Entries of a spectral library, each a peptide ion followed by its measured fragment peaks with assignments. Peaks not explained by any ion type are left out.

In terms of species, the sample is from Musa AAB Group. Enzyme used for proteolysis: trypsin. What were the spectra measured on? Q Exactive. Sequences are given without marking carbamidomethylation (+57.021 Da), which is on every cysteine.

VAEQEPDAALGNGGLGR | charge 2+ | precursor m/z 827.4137
1097.576:100.0 y12
630.332:18.1 y7
814.450:14.0 y9
175.119:13.9 y1
743.412:12.7 y8
885.490:12.4 y10
428.215:12.0 b4
557.251:11.9 b5
171.112:10.2 b2
1226.609:8.7 y13
Confidence: high